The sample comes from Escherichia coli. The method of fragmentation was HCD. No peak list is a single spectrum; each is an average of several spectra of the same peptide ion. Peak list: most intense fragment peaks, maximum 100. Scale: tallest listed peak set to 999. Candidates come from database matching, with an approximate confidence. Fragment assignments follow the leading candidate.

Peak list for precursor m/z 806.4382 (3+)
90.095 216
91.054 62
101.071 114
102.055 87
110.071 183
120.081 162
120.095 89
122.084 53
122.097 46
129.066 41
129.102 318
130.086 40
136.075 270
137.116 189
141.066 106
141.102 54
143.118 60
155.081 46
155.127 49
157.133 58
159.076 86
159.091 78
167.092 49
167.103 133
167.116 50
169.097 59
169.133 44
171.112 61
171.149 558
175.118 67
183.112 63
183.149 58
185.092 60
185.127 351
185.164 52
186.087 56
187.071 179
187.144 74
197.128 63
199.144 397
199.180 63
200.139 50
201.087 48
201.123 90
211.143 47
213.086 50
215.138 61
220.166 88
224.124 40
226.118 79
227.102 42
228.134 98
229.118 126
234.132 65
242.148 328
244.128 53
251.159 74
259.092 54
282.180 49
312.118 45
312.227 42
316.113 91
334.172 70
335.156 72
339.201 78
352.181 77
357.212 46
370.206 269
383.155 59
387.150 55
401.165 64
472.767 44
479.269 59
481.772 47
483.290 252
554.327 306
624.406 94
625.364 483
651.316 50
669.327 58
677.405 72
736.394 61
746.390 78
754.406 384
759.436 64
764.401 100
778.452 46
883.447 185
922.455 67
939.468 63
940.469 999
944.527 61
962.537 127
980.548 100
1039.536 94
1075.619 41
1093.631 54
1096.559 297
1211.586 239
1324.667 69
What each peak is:
185.13  y1
242.15  y2
370.21  y3
483.29  y4
554.33  y5
625.36  y6
754.41  y7
883.45  y8
940.47  y9
1039.54  y10
1096.56  y11
1211.59  y12
1324.67  y13
199.14  b2
312.23  b3
677.41  b6
778.45  b7
980.55  b9
1093.63  b10
167.12  y1-18
736.39  y7-18
922.46  y9-18
962.54  b9-18
481.77  b9-18(2+)
1075.62  b10-18
171.15  a2
159.08  int. GE-28
186.09  int. QG
187.07  int. GE
187.14  int. TI-28
197.13  int. TI-18
200.14  int. IN-28
201.09  int. EA
201.12  int. ID-28
215.14  int. TI
228.13  int. IN
229.12  int. ID
251.16  int. NK[Label:13C(6)15N(2)]
259.09  int. EE
316.11  int. GEE
387.15  int. GEEA
401.17  int. EEAA
479.27  int. INK[Label:13C(6)15N(2)]D
101.07  immonium Q
102.06  immonium E
Candidate sequences:
1) VVINK[Label:13C(6)15N(2)]DTTTIIDGVGEEAAIQGR[Label:13C(6)15N(4)]	0.99
Modified residues: a heavy SILAC label on K5 and a heavy SILAC label on R23 | Monoisotopic mass: 2416.2928 Da | Share of listed intensity explained: 63% | Backbone bonds with an ion: 18 of 22 | Taxon: Escherichia coli